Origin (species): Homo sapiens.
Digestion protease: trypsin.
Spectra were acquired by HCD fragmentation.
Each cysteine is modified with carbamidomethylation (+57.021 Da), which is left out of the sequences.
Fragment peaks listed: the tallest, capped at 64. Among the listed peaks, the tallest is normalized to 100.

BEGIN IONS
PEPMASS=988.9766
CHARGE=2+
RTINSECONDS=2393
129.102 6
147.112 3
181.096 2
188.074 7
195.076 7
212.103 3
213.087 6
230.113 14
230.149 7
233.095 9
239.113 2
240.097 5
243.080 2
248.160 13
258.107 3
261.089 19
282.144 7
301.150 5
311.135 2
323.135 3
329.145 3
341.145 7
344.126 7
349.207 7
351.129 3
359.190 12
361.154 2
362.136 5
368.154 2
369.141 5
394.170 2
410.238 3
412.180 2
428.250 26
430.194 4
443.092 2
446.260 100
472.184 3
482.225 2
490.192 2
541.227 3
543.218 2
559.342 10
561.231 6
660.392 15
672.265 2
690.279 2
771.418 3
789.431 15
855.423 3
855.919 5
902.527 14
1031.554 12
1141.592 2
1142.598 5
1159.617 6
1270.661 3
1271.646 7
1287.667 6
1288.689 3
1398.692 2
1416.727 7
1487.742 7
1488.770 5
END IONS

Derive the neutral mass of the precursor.
The calculation (m/z − 1.00728) × 2 returns 1975.939 Da.

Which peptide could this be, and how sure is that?
METQAEQQELETLPTTK
Match confidence: 99%

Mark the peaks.
ion	m/z
y1	147.112
y2	248.160
y3	349.207
y4	446.260
y5	559.342
y6	660.392
y7	789.431
y8	902.527
y9	1031.554
y10	1159.617
y11	1287.667
y12	1416.727
y13	1487.742
b2	261.089
b3	362.136
b4	490.192
b5	561.231
b6	690.279
y1-H2O	129.102
y2-H2O	230.149
y4-H2O	428.250
y7-H2O	771.418
y10-NH3	1142.598
y11-NH3	1270.661
y12-H2O	1398.692
b2-H2O	243.080
b3-H2O	344.126
b4-H2O	472.184
b5-H2O	543.218
b6-H2O	672.265
a2	233.095
int. TQ-H2O	212.103
int. TQ	230.113
int. EQ-H2O	240.097
int. EQ	258.107
int. TQA	301.150
int. QAE-H2O	311.135
int. QAE	329.145
int. ETQA	430.194

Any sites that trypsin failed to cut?
It has none.

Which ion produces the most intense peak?
Identity of m/z 446.260: y4 - the last 4 residues (PTTK), charge 1+.